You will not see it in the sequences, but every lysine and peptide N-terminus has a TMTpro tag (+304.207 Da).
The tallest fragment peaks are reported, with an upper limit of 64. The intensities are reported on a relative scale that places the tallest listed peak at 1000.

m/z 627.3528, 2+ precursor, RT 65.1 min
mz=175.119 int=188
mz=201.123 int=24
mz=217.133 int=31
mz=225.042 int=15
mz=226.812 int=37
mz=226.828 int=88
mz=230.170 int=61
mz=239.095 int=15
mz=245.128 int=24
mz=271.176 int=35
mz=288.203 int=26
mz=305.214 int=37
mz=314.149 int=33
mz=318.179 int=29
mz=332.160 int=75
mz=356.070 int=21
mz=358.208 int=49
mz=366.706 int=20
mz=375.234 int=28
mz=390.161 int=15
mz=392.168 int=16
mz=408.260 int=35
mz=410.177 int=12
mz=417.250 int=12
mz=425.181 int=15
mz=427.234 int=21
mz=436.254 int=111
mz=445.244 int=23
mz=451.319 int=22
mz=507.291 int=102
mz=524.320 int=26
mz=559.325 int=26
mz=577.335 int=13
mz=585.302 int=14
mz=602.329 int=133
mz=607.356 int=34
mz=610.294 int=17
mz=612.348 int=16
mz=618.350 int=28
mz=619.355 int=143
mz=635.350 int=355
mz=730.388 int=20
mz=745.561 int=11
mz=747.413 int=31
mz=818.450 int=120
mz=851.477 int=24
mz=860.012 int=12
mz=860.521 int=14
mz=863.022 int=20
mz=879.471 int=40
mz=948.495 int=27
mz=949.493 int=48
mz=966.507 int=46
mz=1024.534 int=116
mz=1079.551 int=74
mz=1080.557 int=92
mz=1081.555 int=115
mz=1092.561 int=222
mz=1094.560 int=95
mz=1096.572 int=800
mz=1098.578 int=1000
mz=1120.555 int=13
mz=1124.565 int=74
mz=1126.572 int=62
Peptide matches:
#1 MAQPFSLR - 99%
PTMs: only the fixed ones
Theoretical neutral mass: 1252.6923 Da
Error: -1.0 ppm
Backbone bonds with an ion: 6 of 7
Neutral mass: 1252.691 Da
Order not shown by the fragments: P4-F5
Assigned peaks: 175.119 is y1, 288.203 is y2, 375.234 is y3, 619.355 is y5, 747.413 is y6, 818.450 is y7, 436.254 is b1, 507.291 is b2, 635.350 is b3, 879.471 is b5, 966.507 is b6, 271.176 is y2-NH3, 358.208 is y3-NH3, 602.329 is y5-NH3, 730.388 is y6-NH3, 948.495 is b6-H2O, 408.260 is a1, 607.356 is a3, 851.477 is a5, 618.350 is precursor-H2O²⁺, 314.149 is int(PFS-H2O), 332.160 is int(PFS), 445.244 is int(PFSL), 305.214 is whole tag

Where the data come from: Enzyme: trypsin. Data were collected on Orbitrap Fusion Lumos.